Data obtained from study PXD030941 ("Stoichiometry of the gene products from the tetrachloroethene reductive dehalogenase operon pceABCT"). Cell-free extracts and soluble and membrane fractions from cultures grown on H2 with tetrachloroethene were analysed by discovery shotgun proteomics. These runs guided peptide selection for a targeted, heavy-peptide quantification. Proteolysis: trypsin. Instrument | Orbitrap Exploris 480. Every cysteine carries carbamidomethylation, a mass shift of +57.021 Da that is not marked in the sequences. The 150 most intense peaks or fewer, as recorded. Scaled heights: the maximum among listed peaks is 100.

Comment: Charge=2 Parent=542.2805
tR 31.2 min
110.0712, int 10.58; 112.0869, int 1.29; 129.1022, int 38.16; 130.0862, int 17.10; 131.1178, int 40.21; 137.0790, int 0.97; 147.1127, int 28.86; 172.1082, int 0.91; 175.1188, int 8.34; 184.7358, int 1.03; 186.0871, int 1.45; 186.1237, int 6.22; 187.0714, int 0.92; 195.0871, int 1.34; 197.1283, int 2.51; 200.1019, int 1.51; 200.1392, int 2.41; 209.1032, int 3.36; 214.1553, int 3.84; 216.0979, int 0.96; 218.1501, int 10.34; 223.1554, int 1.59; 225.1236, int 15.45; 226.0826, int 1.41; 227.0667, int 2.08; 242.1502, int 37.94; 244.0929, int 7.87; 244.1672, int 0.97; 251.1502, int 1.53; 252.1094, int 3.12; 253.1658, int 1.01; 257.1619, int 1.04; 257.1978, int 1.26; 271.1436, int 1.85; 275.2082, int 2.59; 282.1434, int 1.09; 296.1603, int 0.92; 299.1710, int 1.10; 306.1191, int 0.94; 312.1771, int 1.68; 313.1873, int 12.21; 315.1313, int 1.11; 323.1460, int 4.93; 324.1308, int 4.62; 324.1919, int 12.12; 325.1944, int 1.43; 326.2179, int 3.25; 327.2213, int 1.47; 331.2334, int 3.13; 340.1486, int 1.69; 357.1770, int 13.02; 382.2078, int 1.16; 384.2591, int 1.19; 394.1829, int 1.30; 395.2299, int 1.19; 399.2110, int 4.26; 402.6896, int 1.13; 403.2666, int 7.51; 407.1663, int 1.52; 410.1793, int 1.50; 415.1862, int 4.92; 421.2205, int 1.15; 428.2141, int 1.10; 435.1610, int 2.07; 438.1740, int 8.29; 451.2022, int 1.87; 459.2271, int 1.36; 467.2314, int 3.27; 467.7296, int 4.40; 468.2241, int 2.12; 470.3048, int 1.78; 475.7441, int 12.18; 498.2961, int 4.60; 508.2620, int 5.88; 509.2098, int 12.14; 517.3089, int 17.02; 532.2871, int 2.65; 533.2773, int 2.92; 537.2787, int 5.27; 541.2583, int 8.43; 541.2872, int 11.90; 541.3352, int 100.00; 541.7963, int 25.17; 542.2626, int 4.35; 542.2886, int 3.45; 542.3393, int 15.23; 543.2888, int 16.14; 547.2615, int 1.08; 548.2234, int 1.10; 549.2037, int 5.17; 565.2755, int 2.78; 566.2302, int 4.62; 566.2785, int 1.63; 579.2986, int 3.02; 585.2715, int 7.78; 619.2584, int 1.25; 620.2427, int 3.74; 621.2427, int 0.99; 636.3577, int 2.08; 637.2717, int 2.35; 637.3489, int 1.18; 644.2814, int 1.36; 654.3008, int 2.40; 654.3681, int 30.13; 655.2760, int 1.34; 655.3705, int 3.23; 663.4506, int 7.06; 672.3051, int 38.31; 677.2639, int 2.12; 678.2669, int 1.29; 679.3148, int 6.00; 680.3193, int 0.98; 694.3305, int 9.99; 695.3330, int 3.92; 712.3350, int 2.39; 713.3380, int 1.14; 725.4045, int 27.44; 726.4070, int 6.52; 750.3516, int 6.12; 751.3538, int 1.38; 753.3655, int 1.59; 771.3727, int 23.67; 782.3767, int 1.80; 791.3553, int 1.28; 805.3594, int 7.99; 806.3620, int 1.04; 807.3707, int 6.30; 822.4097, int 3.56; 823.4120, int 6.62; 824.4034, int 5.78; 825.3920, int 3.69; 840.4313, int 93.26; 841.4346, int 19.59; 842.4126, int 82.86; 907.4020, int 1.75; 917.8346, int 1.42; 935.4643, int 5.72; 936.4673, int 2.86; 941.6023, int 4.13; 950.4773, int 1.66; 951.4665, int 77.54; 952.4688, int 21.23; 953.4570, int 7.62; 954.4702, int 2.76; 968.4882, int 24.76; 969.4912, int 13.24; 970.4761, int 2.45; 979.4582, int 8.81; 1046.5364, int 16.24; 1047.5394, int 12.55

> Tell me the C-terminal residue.
Arginine (R).

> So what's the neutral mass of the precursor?
1082.546 Da, found by subtracting 1.00728 from the m/z and multiplying the difference by 2.

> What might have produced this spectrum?
LQAVSGESHR
Estimated confidence: 0.99

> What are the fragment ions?
842.41: y8, 672.31: y6, 242.15: b2, 771.37: y7, 225.12: b2-NH3, 313.19: b3, 110.07: imm H, 175.12: y1, 585.27: y5, 824.40: y8-H2O, 399.21: y3, 214.16: a2, 825.39: y8-NH3, 533.28: parent-H2O++, 970.48: y9, 654.30: y6-H2O, 312.18: y2, 753.37: y7-H2O, 655.28: y6-NH3, 112.09: imm R-NH3, 395.23: b4-NH3, 299.17: int. QAV, 296.16: b3-NH3

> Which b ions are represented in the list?
b2 and b3.

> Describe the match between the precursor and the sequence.
Calculation gives m/z 542.2807, hence an error of -0.4 ppm.